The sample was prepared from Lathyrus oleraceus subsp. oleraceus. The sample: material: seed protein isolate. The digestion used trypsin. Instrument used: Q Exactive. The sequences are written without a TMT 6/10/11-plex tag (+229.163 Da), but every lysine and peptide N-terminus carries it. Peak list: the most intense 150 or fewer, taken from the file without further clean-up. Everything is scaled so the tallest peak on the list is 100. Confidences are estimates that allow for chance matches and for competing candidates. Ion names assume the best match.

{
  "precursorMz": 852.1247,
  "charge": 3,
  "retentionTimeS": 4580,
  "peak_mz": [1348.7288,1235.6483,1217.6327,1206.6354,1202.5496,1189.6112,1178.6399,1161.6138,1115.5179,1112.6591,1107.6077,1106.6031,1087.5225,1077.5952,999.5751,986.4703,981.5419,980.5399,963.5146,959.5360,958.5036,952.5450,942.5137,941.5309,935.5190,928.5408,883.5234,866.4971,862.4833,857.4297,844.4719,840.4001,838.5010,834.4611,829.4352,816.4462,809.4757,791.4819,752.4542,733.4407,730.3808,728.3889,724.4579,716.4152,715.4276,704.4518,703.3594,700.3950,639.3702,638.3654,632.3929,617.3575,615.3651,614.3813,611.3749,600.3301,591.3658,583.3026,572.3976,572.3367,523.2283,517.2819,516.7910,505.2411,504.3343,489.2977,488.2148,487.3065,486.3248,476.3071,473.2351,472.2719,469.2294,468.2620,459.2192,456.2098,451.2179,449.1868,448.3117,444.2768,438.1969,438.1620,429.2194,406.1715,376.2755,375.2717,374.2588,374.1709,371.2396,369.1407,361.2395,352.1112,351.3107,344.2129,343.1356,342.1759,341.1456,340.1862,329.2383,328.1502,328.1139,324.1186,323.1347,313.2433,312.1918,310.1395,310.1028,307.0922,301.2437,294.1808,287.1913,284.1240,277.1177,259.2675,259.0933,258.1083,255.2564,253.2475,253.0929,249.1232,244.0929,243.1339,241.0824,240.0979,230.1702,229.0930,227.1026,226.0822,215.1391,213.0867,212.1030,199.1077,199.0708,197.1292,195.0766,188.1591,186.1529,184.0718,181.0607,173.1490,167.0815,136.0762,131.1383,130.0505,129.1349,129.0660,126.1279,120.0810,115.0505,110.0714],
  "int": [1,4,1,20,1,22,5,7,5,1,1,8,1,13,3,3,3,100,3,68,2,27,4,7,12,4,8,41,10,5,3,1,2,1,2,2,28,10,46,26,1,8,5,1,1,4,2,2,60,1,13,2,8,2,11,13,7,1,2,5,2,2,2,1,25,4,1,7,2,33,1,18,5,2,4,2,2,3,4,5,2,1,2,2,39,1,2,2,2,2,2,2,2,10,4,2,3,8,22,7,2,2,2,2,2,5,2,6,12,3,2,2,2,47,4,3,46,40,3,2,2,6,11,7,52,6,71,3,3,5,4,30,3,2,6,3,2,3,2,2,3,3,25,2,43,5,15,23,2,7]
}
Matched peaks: 376.2755 = y1 +K, 504.3343 = y2 +Q, 632.3929 = y3 +Q, 733.4407 = y4 +T, 862.4833 = y5 +E, 959.5360 = y6 +P, 1106.6031 = y7 +F, 1235.6483 = y8 +E, 1348.7288 = y9 +I, 958.5036 = y15^2+, 329.2383 = b1 +V, 476.3071 = b2 +F, 639.3702 = b3 +Y, 752.4542 = b4 +L, 809.4757 = b5 +G, 866.4971 = b6 +G, 980.5399 = b7 +N, 1077.5952 = b8 +P, 1206.6354 = b9 +E, 486.3248 = y2-H2O, 487.3065 = y2-NH3, 614.3813 = y3-H2O, 615.3651 = y3-NH3, 715.4276 = y4-H2O, 716.4152 = y4-NH3, 844.4719 = y5-H2O, 941.5309 = y6-H2O, 942.5137 = y6-NH3, 1217.6327 = y8-H2O, 730.3808 = y10-H2O^2+, 963.5146 = b7-NH3, 1189.6112 = b9-NH3, 301.2437 = a1, 448.3117 = a2, 611.3749 = a3, 724.4579 = a4, 838.5010 = a6, 952.5450 = a7, 1178.6399 = a9, 115.0505 = int GG, 199.1077 = int PE-CO, 212.1030 = int NP, 215.1391 = int EI-CO, 227.1026 = int PE, 229.0930 = int GGN, 243.1339 = int EI, 249.1232 = int EF-CO, 277.1177 = int EF, 310.1395 = int PET-H2O, 323.1347 = int NPE-H2O, 328.1502 = int PET, 340.1862 = int PEI, 341.1456 = int NPE, 342.1759 = int LGGN, 374.1709 = int EFP, 456.2098 = int PETQ, 469.2294 = int PEIE, 120.0810 = imm. F, 136.0762 = imm. Y, 230.1702 = whole tag, 126.1279 = reporter ion, 129.1349 = reporter ion, 131.1383 = reporter ion, 981.5419 = b7 M+1, 1107.6077 = y7 M+1
Call: VFYLGGNPEIEFPETQQK
Confidence: confident
Precursor error: +0.1 ppm; Intensity explained: 70%; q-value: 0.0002